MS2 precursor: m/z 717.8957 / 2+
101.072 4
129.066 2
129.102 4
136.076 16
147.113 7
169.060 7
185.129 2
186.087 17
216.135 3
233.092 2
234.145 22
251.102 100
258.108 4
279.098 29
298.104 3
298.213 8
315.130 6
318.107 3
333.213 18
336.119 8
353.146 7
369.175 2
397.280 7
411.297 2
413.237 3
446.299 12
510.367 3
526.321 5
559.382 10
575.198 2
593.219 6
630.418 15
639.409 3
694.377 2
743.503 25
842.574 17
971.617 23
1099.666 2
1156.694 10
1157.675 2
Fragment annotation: 101.072 [immonium Q], 129.102 [y1-H2O], 136.076 [immonium Y], 147.113 [y1], 185.129 [int LA], 186.087 [int GQ], 216.135 [y2-H2O], 234.145 [y2], 251.102 [a2], 258.108 [int QE], 279.098 [b2], 298.213 [int LAL], 315.130 [int GQE], 318.107 [b3-H2O], 333.213 [y3], 336.119 [b3], 397.280 [int VLAL], 411.297 [int LALI], 413.237 [int EVLA], 446.299 [y4], 559.382 [y5], 593.219 [b5], 630.418 [y6], 743.503 [y7], 842.574 [y8], 971.617 [y9], 1099.666 [y10], 1156.694 [y11]
Suggested sequence: DYGQEVLALIVSK
Estimated confidence: very strong, 99%
Chemical formula: C65H107N15O21
Calculated mass: 1433.7766 Da
Precursor error: +0.2 ppm
Intensity explained: 91%
Protein match: Uncharacterized protein (NVIE_012190, A0A060HQL6)
Residues: 105-117
Protein's organism: Nitrososphaera viennensis
Precursor neutral mass: 1433.777 Da

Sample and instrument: Source organism: Nitrososphaera viennensis EN76. Sample conditions: strain: EN76; material: cells; treatment: copper limitation (TETA chelator); time: 13 days; extract: TRIzol protein extract. Proteins were proteolysed with trypsin. Spectra were acquired on Q Exactive Plus. Fragment peaks have been charge-reduced to 1+ wherever their charge could be determined.